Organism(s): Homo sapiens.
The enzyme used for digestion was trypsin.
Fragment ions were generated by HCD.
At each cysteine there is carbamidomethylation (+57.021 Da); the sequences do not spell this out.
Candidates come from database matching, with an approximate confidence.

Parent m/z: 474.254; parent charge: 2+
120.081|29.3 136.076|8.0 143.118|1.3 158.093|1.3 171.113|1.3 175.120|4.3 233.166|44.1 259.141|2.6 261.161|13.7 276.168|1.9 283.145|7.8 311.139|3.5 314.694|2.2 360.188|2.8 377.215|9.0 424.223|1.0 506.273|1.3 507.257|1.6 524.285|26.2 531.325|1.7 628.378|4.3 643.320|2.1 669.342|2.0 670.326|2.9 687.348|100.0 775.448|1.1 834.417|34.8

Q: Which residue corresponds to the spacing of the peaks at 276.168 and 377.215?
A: It works out to 101.047, which fits threonine (T) (residue mass 101.048).

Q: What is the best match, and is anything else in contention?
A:
1. IFYFTTR: 95%

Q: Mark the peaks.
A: Imm-F = 120.081, Imm-Y = 136.076, y1-17 = 158.093, y1 = 175.120, a2 = 233.166, y2-17 = 259.141, b2 = 261.161, y2 = 276.168, int FY-28 = 283.145, int FY = 311.139, y3-17 = 360.188, y3 = 377.215, b3 = 424.223, y4-18 = 506.273, y4-17 = 507.257, y4 = 524.285, y5-18 = 669.342, y5-17 = 670.326, y5 = 687.348, y6 = 834.417

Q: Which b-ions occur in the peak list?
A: b2 and b3.

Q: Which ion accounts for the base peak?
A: At m/z 687.348: y5, corresponding to the last 5 residues (YFTTR), charge 1+.

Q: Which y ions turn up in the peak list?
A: y1, y2, y3, y4, y5 and y6.